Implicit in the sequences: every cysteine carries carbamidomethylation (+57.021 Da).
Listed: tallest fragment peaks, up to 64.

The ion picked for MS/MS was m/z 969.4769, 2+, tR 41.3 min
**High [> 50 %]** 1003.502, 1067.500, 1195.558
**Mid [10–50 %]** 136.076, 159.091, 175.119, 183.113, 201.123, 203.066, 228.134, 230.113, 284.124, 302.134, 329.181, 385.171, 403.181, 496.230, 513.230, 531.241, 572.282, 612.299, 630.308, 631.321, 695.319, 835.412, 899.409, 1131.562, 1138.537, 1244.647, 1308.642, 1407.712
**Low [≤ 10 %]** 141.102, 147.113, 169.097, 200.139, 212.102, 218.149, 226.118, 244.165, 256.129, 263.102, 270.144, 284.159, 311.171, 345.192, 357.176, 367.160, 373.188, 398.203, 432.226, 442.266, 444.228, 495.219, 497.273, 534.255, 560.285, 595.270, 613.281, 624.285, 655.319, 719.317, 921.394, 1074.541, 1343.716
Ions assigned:
147.113  y1 +K
218.149  y2 +A
496.230  y4 +MM[Oxidation]
624.285  y5 +Q
695.319  y6 +A
899.409  y8 +GF
1067.500  y10 +PA
534.255  y10(2+)
1138.537  y11 +A
1195.558  y12 +G
1308.642  y13 +L
1407.712  y14 +V
203.066  b2 +DS
302.134  b3 +V
403.181  b4 +T
531.241  b5 +Q
630.308  b6 +V
200.139  y2-H2O
201.123  y2-NH3
432.226  y4-CH4SO
560.285  y5-CH4SO
631.321  y6-CH4SO
835.412  y8-CH4SO
1003.502  y10-CH4SO
1074.541  y11-CH4SO
1131.562  y12-CH4SO
1244.647  y13-CH4SO
1343.716  y14-CH4SO
284.124  b3-H2O
385.171  b4-H2O
513.230  b5-H2O
612.299  b6-H2O
613.281  b6-NH3
141.102  int. AP-CO
169.097  int. AP
212.102  int. TQ-H2O
226.118  int. GAP
228.134  int. QV
230.113  int. TQ
311.171  int. VTQ-H2O
329.181  int. VTQ
373.188  int. PAGF
442.266  int. TQVL
572.282  int. PAGFAQ
Top hit: DSVTQVLGAPAGFAQMM[Oxidation]AK (55%); or DSVTQVLGAPAGFAQM[Oxidation]MAK (45%)
The peaks do not settle the modification site.
From protein: 5,10-methenyltetrahydromethanopterin hydrogenase (hmd, Q50758); Protein positions: 271-289; Neutral mass: 1936.939 Da

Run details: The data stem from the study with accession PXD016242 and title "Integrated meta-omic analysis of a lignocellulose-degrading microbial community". The sample: organism: SEM1b microbial consortium (Ruminiclostridium thermocellum, Coprothermobacter proteolyticus, Methanothermobacter thermautotrophicus and others); material: cells from culture; medium: spruce cellulose medium; time: 13 h. The protease used was trypsin. Fragmentation was carried out by HCD, with Q Exactive as the instrument.